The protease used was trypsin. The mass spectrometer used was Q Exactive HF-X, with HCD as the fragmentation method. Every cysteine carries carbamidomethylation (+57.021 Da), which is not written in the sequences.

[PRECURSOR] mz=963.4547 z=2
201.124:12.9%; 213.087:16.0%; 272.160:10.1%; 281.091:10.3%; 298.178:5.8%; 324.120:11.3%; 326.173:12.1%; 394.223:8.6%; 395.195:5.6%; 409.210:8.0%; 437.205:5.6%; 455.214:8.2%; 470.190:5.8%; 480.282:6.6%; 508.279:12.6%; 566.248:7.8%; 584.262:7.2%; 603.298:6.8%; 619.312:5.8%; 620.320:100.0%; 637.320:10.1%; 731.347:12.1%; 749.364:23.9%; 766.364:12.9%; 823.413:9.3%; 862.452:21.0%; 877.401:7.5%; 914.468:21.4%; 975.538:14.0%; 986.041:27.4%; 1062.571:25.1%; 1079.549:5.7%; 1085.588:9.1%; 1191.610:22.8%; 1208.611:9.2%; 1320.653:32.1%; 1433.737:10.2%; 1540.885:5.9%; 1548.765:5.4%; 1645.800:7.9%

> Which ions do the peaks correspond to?
394.223: y3
620.320: y5
749.364: y6
862.452: y7
975.538: y8
1062.571: y9
1191.610: y10
1320.653: y11
1433.737: y12
1548.765: y13
823.413: y14²⁺
281.091: b2
603.298: y5-NH3
395.195: b4-H3PO4
508.279: b5-H3PO4
637.320: b6-H3PO4
766.364: b7-H3PO4
1208.611: b11-H3PO4
914.468: parent-H3PO4²⁺
201.124: internal SL
213.087: internal PD
326.173: internal PDI
455.214: internal PDIE
470.190: internal EPEN
584.262: internal PDIEE

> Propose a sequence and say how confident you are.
{"VT[Phospho]PDIEESLLEPENEK[Label:2H(4)]": 0.99}

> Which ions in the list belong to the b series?
b2.

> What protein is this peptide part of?
Scaffold attachment factor B2 (SAFB2, Q14151), residues 200 to 215.

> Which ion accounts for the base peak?
The signal at m/z 620.320 corresponds to y5, namely the last 5 residues (PENEK), charge 1+.